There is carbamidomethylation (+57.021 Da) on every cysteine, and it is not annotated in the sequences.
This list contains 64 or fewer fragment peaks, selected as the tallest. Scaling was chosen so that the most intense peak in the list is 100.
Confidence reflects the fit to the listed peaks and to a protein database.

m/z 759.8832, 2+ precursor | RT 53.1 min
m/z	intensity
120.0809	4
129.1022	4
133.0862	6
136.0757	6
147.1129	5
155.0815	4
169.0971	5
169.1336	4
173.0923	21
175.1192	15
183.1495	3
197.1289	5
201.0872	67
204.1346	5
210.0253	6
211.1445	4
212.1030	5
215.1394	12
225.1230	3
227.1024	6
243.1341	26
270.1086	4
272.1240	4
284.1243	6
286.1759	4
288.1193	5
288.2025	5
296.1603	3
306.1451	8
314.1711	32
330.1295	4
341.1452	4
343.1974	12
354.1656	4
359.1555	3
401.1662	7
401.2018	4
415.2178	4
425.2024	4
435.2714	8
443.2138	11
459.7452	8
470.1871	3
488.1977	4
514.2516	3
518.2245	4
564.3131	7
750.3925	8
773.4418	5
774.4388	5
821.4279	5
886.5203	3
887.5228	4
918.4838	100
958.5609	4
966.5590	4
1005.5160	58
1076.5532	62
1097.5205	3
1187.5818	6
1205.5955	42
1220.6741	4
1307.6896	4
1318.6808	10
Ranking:
#1 AEIEASPAWEFIR - 0.99
Elemental formula: C70H103N17O21 | Theoretical neutral mass: 1517.7514 Da | Error: +0.3 ppm | Protein match: Sll1355 protein (sll1355, P73513) | Protein positions: 20-32 | Residues the ladder does not order: A1-E2
Peak identities: imm F (120.0809); internal-PA (169.0971); a(2) (173.0923); y(1) (175.1192); b(2) (201.0872); internal-EI-CO (215.1394); internal-EI-H2O (225.1230); internal-EI (243.1341); internal-EAS-H2O (270.1086); a(3) (286.1759); internal-EAS (288.1193); y(2) (288.2025); b(3)-H2O (296.1603); b(3) (314.1711); internal-IEAS (401.2018); a(4) (415.2178); b(4)-H2O (425.2024); y(3) (435.2714); b(4) (443.2138); y(7)(2+) (459.7452); b(5) (514.2516); y(4) (564.3131); y(5) (750.3925); y(6) (821.4279); y(7) (918.4838); y(8) (1005.5160); y(9) (1076.5532); y(10)-H2O (1187.5818); y(10) (1205.5955); y(11) (1318.6808)

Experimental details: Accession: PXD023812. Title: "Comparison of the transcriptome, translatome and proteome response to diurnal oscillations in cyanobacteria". The sample is from Synechocystis sp. PCC 6803 substr. GT-I. Experimental condition: strain: PCC 6803 substrain GT-I; material: cells; medium: BG-11; setting: turbidostat photobioreactor, artificial day-night light regime, 7% CO2. Peptides were produced with trypsin as the protease. Tandem mass spectra were obtained on Q Exactive HF by means of HCD fragmentation.